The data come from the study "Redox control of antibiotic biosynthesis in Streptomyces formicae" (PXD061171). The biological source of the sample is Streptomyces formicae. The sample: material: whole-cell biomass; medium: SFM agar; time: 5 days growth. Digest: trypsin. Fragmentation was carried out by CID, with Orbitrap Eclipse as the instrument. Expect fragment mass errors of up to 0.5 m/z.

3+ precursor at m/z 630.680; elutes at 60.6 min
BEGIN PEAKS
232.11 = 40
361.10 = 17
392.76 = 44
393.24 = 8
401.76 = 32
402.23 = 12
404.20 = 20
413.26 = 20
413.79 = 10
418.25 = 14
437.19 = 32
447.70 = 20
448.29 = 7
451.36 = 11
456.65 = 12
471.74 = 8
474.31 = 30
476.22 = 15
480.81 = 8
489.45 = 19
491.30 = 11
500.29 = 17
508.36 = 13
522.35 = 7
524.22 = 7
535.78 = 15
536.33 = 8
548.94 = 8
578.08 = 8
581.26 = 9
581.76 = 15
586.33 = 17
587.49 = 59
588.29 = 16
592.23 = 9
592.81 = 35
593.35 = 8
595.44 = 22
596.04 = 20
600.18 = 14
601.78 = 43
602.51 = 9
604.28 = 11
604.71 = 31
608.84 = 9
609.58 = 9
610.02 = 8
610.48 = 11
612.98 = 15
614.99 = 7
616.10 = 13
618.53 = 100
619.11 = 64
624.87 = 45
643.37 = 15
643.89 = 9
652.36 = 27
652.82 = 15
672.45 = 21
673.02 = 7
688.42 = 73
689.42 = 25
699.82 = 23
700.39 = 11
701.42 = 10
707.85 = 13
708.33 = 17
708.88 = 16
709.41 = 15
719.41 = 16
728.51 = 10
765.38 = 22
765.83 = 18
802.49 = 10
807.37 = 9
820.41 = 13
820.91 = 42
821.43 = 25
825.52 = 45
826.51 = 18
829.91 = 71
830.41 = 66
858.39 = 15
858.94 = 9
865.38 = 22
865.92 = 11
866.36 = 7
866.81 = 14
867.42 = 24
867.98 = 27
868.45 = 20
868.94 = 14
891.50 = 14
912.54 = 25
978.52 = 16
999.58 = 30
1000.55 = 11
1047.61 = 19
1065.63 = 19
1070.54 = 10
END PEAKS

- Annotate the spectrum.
  232.11 y2+, 413.26 y7++, 418.25 b1+, 474.31 y4+, 480.81 b7-H2O++, 489.45 b2+, 500.29 y9++, 524.22 b8-H2O++, 535.78 y10++, 586.33 y11++, 587.49 y5+, 601.78 b9++, 618.53 b3+, 624.87 parent-H2O+++, 652.36 b10++, 688.42 y6+, 689.42 y6+ iso1, 708.88 b11++, 719.41 b4+, 802.49 b5-H2O+, 825.52 y7+, 826.51 y7+ iso1, 829.91 b13++, 891.50 b6+, 912.54 y8+, 978.52 b7+, 999.58 y9+, 1000.55 y9+ iso1, 1047.61 b8-H2O+, 1065.63 b8+, 1070.54 y10+

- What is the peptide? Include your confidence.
  (tmtpro)-LAETTASSHTLLEGR
Match confidence: 0.99

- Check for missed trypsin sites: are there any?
  Zero.

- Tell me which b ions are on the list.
  b1, b2, b3, b4, b6, b7, b8, b9, b10, b11 and b13.